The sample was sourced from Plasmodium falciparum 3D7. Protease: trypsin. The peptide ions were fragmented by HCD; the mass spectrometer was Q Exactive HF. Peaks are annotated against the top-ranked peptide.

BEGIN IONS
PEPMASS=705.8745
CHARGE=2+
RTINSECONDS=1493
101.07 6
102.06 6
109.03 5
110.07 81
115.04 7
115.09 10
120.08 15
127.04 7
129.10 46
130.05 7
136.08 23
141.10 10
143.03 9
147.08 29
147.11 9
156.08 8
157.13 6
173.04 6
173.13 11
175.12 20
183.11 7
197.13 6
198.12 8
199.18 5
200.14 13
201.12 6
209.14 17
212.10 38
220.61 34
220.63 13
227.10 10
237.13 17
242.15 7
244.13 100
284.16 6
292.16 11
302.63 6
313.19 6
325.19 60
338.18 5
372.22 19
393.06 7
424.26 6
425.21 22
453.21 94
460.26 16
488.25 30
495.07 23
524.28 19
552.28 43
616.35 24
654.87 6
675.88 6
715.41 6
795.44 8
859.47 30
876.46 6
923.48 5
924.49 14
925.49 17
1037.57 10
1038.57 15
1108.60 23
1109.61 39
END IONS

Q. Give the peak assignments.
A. 147.08 is y1, 244.13 is y2, 372.22 is y3, 859.47 is y7, 453.21 is b4, 552.28 is b5, 876.46 is b8, 130.05 is y1-NH3, 227.10 is y2-NH3, 425.21 is a4, 524.28 is a5, 325.19 is internal-PNI, 338.18 is internal-SIH, 424.26 is internal-VPNI, 488.25 is internal-PNIY, 616.35 is internal-PNIYK, 101.07 is imm(Q), 110.07 is imm(H), 136.08 is imm(Y)

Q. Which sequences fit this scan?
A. DSIHVPNIYKPQ 99%